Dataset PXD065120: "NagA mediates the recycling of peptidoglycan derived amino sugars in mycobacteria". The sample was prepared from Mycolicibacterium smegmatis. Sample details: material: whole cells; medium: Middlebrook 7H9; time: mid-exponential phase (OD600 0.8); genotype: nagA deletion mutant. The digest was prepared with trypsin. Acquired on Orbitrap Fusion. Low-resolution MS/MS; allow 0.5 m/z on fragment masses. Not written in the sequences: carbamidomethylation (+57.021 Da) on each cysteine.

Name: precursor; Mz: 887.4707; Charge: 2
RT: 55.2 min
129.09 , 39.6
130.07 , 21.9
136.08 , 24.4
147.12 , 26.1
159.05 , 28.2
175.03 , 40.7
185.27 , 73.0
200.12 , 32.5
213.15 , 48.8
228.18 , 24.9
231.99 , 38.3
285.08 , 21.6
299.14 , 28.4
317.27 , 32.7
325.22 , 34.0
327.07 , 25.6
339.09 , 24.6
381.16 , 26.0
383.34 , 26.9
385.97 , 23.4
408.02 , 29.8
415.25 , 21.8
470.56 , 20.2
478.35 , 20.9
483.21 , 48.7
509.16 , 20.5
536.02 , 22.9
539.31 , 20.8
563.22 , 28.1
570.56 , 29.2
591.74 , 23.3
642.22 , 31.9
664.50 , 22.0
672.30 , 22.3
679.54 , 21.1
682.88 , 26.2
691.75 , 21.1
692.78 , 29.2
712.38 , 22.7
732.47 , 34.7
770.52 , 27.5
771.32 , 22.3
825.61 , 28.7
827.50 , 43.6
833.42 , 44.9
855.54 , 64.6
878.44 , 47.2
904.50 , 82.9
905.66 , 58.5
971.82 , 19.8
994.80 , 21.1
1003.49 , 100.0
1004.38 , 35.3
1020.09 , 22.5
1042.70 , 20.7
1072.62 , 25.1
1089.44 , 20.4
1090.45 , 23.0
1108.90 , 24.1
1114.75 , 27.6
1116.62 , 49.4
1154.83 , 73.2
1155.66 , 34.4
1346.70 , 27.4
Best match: LVSQTEIVATANAEATR (prob. 99%)
Chemical formula: C74H128N22O28
Calculated mass: 1772.9268 Da
Precursor error: +0.0 ppm
Share of listed intensity explained: 32%
Bond coverage: 8 of 16
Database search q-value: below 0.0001
Neutral mass: 1772.927 Da
Peak labels: y1 = 175.03; a2 = 185.27; b2 = 213.15; y7 = 732.47; y8 = 833.42; prec-H2O^2 = 878.44; y9 = 904.50; y9 iso1 = 905.66; y10 = 1003.49; y10 iso1 = 1004.38; b10 = 1042.70; y11 = 1116.62; y13 = 1346.70